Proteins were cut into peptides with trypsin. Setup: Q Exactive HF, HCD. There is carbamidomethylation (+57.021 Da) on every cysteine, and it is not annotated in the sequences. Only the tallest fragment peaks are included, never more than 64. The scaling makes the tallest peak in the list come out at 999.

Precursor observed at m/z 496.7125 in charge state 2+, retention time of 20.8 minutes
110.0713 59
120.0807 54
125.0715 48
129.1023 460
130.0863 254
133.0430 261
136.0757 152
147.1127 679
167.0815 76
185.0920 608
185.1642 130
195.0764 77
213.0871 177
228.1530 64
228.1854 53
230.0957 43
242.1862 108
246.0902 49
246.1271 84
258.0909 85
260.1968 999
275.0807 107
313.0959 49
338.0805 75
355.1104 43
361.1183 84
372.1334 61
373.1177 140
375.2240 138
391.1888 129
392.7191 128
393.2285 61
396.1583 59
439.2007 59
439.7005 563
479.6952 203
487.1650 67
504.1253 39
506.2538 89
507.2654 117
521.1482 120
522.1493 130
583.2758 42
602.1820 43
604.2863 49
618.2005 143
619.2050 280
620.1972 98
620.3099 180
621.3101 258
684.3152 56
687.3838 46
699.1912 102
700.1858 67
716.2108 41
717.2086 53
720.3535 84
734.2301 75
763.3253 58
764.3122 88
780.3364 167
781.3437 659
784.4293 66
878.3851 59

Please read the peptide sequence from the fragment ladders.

The precursor at m/z 496.7125, charge 2+, has a neutral mass of 991.410 Da.

For the y series, read from the C-terminus and start from water plus a proton (19.018):
y1 147.1127: +128.0949 = K
y2 260.1968: +113.0841 = L/I
y3 375.2240: +115.0272 = D
y5 620.3099: +245.0859 = a gap (could be M + N, in either order)
y6 780.3364: +160.0265 = C(+57.02)
The gap from the last y ion to the whole peptide (MH+) is 212.08, which corresponds to a gap (could be D + P, in either order)

b ions: N-terminus first, starting mass one proton (1.007):
b2 213.0871: +212.0798 = a gap (could be D + P, in either order)
b3 373.1177: +160.0306 = C(+57.02)
b4 487.1650: +114.0473 = N
b5 618.2005: +131.0355 = M
The whole peptide (MH+ - H2O) lies 356.21 above the last b ion, matching an open gap

Putting the steps together: <212.0798>CNMDLK. This is not a full sequence. Mass does not tell L from I, so L stands for either.

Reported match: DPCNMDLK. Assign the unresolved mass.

212.0798: DP, 212.080 by calculation
The peptide's calculated mass is 991.410 Da.

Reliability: very strong
Peak identities:
| m/z | ion |
|---|---|
| 129.1023 | y1-H2O |
| 130.0863 | y1-NH3 |
| 133.0430 | imm. C(cam) |
| 147.1127 | y1 |
| 185.0920 | a2 |
| 195.0764 | b2-H2O |
| 213.0871 | b2 |
| 242.1862 | y2-H2O |
| 260.1968 | y2 |
| 355.1104 | b3-H2O |
| 361.1183 | int(NMD) |
| 372.1334 | int(PCN) |
| 373.1177 | b3 |
| 375.2240 | y3 |
| 439.2007 | y7 2+ |
| 487.1650 | b4 |
| 521.1482 | int(CNMD) |
| 618.2005 | b5 |
| 620.3099 | y5 |
| 780.3364 | y6 |